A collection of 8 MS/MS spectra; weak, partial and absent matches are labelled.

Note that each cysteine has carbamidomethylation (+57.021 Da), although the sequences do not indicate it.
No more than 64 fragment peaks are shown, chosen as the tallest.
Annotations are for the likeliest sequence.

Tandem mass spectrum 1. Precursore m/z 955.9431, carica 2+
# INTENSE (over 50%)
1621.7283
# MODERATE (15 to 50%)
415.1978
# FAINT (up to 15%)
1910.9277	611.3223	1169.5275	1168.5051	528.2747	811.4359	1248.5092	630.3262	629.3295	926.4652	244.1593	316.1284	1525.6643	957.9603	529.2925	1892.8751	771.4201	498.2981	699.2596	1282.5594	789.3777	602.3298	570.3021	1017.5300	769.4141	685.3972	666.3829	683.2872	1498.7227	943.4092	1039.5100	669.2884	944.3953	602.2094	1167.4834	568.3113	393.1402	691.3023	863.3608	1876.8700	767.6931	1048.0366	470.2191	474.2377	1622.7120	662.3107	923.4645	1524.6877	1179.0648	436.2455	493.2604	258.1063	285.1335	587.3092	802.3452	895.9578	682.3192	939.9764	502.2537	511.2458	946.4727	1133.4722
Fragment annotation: 316.1284 [b3]; 415.1978 [b4]; 493.2604 [y5]; 511.2458 [b5-NH3]; 528.2747 [b5]; 611.3223 [b6-H2O]; 629.3295 [b6]; 683.2872 [y13-H2O^2+]; 789.3777 [y15-H2O^2+]; 943.4092 [y9]; 1168.5051 [y11]; 1282.5594 [y12]
Suggested sequence: FN[Ammonia-loss]AVLTNPQGDYDTSTGK
Assignment confidence: 0.40
Runners-up: none

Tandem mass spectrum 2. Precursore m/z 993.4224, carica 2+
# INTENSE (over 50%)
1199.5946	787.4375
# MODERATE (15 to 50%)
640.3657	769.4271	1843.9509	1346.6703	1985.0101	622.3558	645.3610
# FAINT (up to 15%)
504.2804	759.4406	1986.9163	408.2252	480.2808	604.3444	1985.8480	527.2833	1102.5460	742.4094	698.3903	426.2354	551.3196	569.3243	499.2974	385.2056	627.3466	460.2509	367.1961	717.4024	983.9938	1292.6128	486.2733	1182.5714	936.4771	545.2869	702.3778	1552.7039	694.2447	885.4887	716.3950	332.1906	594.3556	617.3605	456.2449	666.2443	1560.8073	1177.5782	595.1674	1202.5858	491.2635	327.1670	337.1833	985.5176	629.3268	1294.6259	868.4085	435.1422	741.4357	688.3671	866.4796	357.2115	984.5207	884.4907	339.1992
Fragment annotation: 435.1422 [b4]; 545.2869 [y4]; 595.1674 [b5]; 666.2443 [a6]; 694.2447 [b6]; 1177.5782 [y10]; 1292.6128 [y11]; 1985.8480 [precursor]
Suggested sequence: GDMMCVN[Deamidated]QNGGYLCIPR
Assignment confidence: 0.40
Runners-up: GDMMCVNQN[Deamidated]GGYLCIPR 0.10

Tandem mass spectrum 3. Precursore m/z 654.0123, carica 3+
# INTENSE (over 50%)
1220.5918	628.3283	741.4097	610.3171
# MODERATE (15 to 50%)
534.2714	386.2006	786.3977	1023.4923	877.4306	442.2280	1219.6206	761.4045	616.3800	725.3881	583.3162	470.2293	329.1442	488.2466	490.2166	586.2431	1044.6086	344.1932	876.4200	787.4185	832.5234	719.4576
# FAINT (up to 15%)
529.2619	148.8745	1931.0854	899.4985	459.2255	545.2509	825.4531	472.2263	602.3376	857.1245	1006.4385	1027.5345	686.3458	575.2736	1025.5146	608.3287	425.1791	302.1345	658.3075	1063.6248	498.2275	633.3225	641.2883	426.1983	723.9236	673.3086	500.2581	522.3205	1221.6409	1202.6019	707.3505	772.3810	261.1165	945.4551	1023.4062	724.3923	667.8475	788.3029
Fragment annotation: 329.1442 [VNN[Deamidated] internal]; 386.2006 [y3-NH3]; 442.2280 [NN[Deamidated]VL internal]; 459.2255 [PVFD internal]; 529.2619 [b5]; 534.2714 [y4]; 610.3171 [y10^2+]; 628.3283 [b6]; 724.3923 [b7-NH3]; 741.4097 [b7]; 761.4045 [y6]; 876.4200 [y7]; 1023.4923 [y8]; 1202.6019 [y10-NH3]; 1219.6206 [y10]
Suggested sequence: ISVNN[Deamidated]VLPVFDNLMQQK
Assignment confidence: 0.50
Runners-up: ISVN[Deamidated]NVLPVFDNLMQQK 0.40

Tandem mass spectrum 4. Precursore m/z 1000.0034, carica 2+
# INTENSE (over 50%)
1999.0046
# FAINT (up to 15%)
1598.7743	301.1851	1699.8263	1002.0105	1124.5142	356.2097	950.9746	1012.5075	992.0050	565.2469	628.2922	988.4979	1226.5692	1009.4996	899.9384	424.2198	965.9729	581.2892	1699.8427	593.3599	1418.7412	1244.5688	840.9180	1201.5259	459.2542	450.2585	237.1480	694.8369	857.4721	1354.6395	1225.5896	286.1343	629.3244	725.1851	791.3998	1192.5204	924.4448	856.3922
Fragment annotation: 301.1851 [y3]; 459.2542 [y5]; 593.3599 [b6-H2O]; 857.4721 [b8-H2O]; 899.9384 [y18^2+]; 1009.4996 [y11]; 1124.5142 [y12]; 1354.6395 [b13]; 1598.7743 [y16]; 1699.8263 [y17]
Suggested sequence: VTVTPIYTDGEGVSVSAPGK + a sodium ion in place of a proton (+21.982 Da) (site open)
Assignment confidence: 0.40
Runners-up: none

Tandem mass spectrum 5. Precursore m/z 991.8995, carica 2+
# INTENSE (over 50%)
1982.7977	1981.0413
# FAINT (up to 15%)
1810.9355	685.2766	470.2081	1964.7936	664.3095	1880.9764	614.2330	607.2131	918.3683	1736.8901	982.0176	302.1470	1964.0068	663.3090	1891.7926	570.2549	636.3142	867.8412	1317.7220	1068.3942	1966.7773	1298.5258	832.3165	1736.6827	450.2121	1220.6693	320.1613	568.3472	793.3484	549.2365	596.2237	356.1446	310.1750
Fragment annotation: 302.1470 [b3-H2O]; 310.1750 [y2]; 320.1613 [b3]; 470.2081 [y3]; 607.2131 [y4]; 663.3090 [b6]; 832.3165 [y12^2+]; 867.8412 [y13^2+]; 918.3683 [y14^2+]; 1982.7977 [precursor]
Suggested sequence: FTAVEDQYYCVDCYK + a sodium ion in place of a proton (+21.982 Da) (site open)
Assignment confidence: 0.40
Runners-up: none

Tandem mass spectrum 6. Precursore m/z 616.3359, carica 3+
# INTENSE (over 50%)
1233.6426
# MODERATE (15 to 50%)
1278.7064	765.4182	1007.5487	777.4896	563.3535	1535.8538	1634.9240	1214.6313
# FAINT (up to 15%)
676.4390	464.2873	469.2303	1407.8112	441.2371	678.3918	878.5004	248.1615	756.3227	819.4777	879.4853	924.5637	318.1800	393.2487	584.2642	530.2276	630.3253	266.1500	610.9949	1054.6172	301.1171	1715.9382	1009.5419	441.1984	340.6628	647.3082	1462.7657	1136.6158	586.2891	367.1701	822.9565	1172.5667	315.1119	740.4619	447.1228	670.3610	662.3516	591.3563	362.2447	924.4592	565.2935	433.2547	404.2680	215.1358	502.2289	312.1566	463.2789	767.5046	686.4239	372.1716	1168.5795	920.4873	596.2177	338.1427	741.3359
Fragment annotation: 312.1566 [b3]; 318.1800 [VAF internal]; 393.2487 [y3]; 441.1984 [b4]; 464.2873 [y4]; 502.2289 [PQEF internal]; 563.3535 [y5]; 586.2891 [b10^2+]; 676.4390 [y6]; 777.4896 [y7]; 924.5637 [y8]; 1278.7064 [y11]; 1535.8538 [y13]; 1634.9240 [y14]
Suggested sequence: [Delta:H(2)C(2)]-DAVEKPQEFTIVAFVK
Assignment confidence: 0.85
Runners-up: none
Intensity explained: 32%

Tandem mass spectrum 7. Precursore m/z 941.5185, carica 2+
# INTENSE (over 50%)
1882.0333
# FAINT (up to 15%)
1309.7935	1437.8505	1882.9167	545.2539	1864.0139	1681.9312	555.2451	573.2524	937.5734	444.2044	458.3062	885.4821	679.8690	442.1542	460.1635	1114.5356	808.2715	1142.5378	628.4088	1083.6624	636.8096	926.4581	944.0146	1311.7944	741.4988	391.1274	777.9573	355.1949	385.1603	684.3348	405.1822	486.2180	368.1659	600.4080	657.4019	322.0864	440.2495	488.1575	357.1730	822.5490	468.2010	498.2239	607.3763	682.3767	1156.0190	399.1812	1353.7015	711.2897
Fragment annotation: 458.3062 [y4]; 555.2451 [b6-H2O]; 573.2524 [b6]; 628.4088 [y6]; 741.4988 [y7]; 937.5734 [y9-H2O]; 1309.7935 [y12]; 1353.7015 [b13]; 1437.8505 [y14]; 1681.9312 [y16]; 1882.0333 [precursor]
Suggested sequence: LSEN[Deamidated]GAPEKDVLVAIGLR
Assignment confidence: 0.85
Runners-up: none
Intensity explained: 70%

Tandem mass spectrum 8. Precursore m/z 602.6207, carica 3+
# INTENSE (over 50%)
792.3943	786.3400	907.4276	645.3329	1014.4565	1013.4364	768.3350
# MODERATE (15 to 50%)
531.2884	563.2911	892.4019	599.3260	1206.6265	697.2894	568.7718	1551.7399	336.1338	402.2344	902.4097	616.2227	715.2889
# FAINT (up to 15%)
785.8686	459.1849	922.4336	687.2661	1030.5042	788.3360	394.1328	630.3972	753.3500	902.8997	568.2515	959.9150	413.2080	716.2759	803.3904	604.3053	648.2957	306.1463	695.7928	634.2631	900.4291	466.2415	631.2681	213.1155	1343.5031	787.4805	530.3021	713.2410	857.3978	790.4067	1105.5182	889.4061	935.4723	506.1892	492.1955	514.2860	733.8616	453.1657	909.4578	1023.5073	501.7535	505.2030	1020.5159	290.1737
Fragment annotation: 453.1657 [b4]; 501.7535 [y8-H2O^2+]; 505.2030 [DFNQ internal]; 531.2884 [y4]; 645.3329 [y5]; 687.2661 [b6]; 768.3350 [b7-H2O]; 786.3400 [b7]; 792.3943 [y6]; 803.3904 [y13^2+]; 889.4061 [y7-H2O]; 907.4276 [y7]; 1014.4565 [b9]; 1020.5159 [y8]; 1206.6265 [y10]
Suggested sequence: AEDHFSVIDFNQN[Deamidated]IR
Assignment confidence: 0.40
Runners-up: AEDHFSVIDFNQ[Deamidated]NIR 0.35; AEDHFSVIDFN[Deamidated]QNIR 0.20

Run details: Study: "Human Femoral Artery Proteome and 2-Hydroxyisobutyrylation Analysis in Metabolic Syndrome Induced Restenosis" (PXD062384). Sample from Homo sapiens. Protein cleavage by trypsin. The mass spectrometer was timsTOF Pro. The software merged each recognised isotope cluster into one peak at charge 1.